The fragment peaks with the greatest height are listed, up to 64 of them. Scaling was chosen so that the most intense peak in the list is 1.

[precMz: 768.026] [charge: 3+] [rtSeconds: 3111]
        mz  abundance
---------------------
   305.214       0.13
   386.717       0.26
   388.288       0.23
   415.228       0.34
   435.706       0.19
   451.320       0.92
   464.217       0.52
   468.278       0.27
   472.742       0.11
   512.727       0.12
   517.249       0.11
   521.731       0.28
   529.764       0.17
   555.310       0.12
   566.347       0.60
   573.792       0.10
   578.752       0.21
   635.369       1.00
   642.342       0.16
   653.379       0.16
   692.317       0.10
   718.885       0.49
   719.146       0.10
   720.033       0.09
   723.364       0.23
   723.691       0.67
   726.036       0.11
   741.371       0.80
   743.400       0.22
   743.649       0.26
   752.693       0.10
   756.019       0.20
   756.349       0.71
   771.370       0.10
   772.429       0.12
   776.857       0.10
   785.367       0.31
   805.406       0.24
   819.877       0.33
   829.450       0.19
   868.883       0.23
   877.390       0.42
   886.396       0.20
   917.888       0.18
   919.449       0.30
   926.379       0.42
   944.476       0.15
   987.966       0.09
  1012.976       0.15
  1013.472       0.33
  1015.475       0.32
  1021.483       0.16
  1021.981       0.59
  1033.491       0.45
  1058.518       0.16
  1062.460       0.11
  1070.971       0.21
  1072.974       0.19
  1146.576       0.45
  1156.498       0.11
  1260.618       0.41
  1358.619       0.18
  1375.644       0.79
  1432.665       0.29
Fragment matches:
- 451.320: y1 +K(tmtpro)
- 566.347: y2 +D
- 435.706: y4 2+ +HS(ph)
- 464.217: y5 2+ +G
- 521.731: y6 2+ +D
- 1156.498: y7 +N
- 578.752: y7 2+
- 692.317: y9 2+ +NL
- 468.278: b1 +(tmtpro)-Y
- 555.310: b2 +S
- 642.342: b3 +S
- 805.406: b4 +Y
- 919.449: b5 +N
- 1033.491: b6 +N
- 1146.576: b7 +L
- 1260.618: b8 +N
- 1375.644: b9 +D
- 1432.665: b10 +G
- 785.367: b11 2+ +H
- 926.379: b13 2+ +S(ph)D
- 635.369: y3-H3PO4
- 772.429: y4-H3PO4
- 386.717: y4-H3PO4 2+
- 829.450: y5-H3PO4
- 415.228: y5-H3PO4 2+
- 944.476: y6-H3PO4
- 472.742: y6-H3PO4 2+
- 512.727: y6-H2O 2+
- 1058.518: y7-H3PO4
- 529.764: y7-H3PO4 2+
- 1015.475: b6-H2O
- 1358.619: b9-NH3
- 776.857: b11-NH3 2+
- 819.877: b12-H3PO4 2+
- 877.390: b13-H3PO4 2+
- 305.214: intact tag
Peptide matches:
#1 (tmtpro)-YSSYNNLNDGHS(ph)DK(tmtpro), 0.99
Mods: a TMTpro tag on the N-terminus, phosphorylation on S12 and a TMTpro tag on K14
Formula: C83[13C]14H147N22[15N]4O36P
Monoisotopic mass: 2301.0560 Da
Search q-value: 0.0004
From protein: J domain-containing protein (PF3D7_1142100, Q8IHU4)
Protein positions: 51-64
Protein's organism: Plasmodium falciparum

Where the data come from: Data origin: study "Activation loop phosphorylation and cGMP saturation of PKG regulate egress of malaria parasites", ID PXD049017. Origin (species): Plasmodium falciparum 3D7. The sample: strain: 3D7; material: schizonts; treatment: compound 2 for 2 h then washout for 15 min; extract: phosphopeptides (SMOAC TiO2 and Fe-NTA), high pH reversed-phase fraction; tmt mix: PKG-GFP control, pkg T695A and pkg T695E lines (rapamycin treated), 3 biological x 2 technical replicates; fraction: 4. Protease: trypsin. MS2 spectra: CID, acquired on Orbitrap Eclipse.